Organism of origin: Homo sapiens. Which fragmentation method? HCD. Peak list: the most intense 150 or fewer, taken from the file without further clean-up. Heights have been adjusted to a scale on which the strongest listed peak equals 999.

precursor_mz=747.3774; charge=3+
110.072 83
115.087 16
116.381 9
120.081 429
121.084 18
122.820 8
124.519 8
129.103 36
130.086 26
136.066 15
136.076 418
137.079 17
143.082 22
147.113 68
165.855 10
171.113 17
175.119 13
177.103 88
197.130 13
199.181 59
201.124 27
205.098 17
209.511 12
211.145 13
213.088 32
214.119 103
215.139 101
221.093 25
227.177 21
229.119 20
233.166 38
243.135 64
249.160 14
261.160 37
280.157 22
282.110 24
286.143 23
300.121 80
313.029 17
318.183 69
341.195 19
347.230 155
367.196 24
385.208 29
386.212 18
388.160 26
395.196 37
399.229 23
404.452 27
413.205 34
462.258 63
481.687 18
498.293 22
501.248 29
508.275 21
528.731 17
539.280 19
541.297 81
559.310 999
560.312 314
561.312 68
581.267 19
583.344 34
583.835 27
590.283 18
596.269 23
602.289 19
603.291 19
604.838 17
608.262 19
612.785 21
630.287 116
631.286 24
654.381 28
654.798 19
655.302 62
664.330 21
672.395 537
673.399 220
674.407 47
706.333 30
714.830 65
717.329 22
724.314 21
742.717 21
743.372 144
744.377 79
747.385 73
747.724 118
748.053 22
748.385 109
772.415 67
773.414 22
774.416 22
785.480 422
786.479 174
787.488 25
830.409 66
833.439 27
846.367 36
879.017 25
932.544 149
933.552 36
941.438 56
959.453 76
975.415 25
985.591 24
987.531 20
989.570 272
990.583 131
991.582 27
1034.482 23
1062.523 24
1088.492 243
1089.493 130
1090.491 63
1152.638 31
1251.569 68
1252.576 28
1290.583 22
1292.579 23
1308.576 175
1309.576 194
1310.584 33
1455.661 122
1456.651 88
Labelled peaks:
- y1, 147.113
- y3, 347.230
- y4, 462.258
- y5, 559.310
- y5^2+, 280.157
- y6, 672.395
- y7, 785.480
- y8, 932.544
- y9, 989.570
- y10, 1152.638
- b2, 243.135
- b5, 630.287
- b6, 743.372
- b7, 830.409
- b8, 959.453
- b9, 1088.492
- b10, 1251.569
- b11, 1308.576
- b11^2+, 654.798
- b12, 1455.661
- y1-18, 129.103
- y1-17, 130.086
- y5-18, 541.297
- y6-18, 654.381
- b8-18, 941.438
- b11-18, 1290.583
- a2, 215.139
- int GF-28, 177.103
- int LL-28, 199.181
- int IS, 201.124
- int GF, 205.098
- int LP, 211.145
- int PD, 213.088
- int YG, 221.093
- int LL, 227.177
- int FL-28, 233.166
- int FL, 261.160
- int PDS-18, 282.110
- int PDS, 300.121
- int GFL, 318.183
- int SYH, 388.160
- int LPDS, 413.205
- int SYHI, 501.248
- H immonium, 110.072
- F immonium, 120.081
- Y immonium, 136.076
- F immonium isotope, 121.084
- Y immonium isotope, 137.079
- y5 isotope, 560.312
- y5 2nd isotope, 561.312
- b5 isotope, 631.286
- y6 isotope, 673.399
- y6 2nd isotope, 674.407
- b6 isotope, 744.377
- y7 isotope, 786.479
- y7 2nd isotope, 787.488
- y8 isotope, 933.552
- b9 isotope, 1089.493
- b9 2nd isotope, 1090.491
- b10 isotope, 1252.576
- b11 isotope, 1309.576
- b11 2nd isotope, 1310.584
Best hit: LESYHISEEYGFLLPDSLK, 0.99
Calculated mass: 2239.1049 Da; Explained intensity: 79%; Species: Homo sapiens; Precursor neutral mass: 2239.110 Da